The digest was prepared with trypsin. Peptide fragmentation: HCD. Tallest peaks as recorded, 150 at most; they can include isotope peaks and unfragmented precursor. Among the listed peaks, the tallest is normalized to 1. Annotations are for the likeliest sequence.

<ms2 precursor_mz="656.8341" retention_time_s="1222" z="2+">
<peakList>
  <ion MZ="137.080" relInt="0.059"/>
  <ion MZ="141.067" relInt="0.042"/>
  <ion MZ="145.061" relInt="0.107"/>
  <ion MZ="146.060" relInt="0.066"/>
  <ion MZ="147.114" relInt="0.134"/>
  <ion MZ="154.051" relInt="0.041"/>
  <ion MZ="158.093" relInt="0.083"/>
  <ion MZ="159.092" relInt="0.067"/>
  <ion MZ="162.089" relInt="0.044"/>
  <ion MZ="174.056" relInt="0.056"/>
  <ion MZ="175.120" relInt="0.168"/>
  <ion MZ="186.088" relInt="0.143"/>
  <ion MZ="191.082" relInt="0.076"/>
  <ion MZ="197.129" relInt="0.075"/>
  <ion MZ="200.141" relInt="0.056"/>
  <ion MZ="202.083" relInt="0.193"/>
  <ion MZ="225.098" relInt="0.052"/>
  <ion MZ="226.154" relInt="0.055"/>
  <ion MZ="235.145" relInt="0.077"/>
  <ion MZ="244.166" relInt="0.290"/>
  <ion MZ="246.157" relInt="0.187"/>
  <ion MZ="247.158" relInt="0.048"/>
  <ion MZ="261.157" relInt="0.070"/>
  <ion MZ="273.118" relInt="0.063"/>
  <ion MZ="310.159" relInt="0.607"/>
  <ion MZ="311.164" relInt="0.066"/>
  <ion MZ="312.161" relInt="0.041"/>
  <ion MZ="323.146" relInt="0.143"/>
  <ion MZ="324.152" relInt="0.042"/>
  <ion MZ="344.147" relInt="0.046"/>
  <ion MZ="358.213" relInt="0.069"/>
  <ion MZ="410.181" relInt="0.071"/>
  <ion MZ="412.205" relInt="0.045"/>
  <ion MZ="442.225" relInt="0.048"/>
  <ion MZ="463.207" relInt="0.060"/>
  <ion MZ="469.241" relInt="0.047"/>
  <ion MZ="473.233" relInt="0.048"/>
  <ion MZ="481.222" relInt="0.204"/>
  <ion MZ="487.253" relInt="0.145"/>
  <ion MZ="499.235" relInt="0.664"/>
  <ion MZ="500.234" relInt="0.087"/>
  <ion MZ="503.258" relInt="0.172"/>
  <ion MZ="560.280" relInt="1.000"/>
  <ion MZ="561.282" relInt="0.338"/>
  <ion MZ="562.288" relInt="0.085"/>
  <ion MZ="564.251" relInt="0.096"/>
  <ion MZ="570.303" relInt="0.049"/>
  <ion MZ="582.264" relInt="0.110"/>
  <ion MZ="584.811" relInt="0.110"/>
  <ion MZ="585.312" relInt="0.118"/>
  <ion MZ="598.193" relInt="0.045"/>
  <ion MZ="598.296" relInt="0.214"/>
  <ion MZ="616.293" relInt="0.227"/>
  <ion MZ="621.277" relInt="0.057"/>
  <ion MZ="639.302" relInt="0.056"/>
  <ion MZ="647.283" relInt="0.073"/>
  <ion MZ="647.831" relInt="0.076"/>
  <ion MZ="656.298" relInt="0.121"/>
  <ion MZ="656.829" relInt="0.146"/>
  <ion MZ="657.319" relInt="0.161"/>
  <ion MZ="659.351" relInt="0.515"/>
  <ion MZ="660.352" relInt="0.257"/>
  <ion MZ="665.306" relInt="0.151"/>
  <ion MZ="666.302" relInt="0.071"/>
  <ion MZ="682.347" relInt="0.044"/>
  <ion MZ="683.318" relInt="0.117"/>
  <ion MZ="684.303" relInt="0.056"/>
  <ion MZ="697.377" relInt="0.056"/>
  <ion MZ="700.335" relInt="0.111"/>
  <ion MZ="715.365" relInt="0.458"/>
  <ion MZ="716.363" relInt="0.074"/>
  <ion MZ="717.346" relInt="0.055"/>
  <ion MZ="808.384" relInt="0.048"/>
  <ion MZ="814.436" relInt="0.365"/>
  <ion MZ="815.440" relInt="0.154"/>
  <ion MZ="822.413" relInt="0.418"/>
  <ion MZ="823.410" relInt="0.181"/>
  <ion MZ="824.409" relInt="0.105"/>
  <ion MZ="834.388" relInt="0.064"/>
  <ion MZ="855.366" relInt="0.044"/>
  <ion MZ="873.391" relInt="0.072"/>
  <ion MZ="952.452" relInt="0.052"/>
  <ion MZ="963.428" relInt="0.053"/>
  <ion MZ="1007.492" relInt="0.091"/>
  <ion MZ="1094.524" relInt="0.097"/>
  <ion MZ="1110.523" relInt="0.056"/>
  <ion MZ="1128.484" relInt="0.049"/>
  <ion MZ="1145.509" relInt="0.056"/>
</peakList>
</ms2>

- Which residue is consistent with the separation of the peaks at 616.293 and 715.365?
  The distance between the peaks is 99.072, which fits the residue mass of valine (V), 99.068.

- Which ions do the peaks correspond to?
  499.235 b3 | 715.365 y6 | 814.436 y7 | 244.166 y2 | 616.293 y5 | 598.296 b4 | 481.222 b3-H2O | 815.440 y7 iso1 | 487.253 y4 | 147.114 y1 | 585.312 y8 2+ iso1 | 584.811 y8 2+ | 145.061 b2 | 500.234 b3 iso1 | 647.831 precursor-H2O 2+ | 716.363 y6 iso1 | 358.213 y3 | 697.377 b5 | 226.154 y2-H2O | 469.241 y4-H2O

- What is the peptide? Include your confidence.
  SGK[+226.0776]VVEENPK [good, 90%]

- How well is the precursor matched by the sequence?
  The calculated m/z comes out at 656.8319, for an error of +3.3 ppm.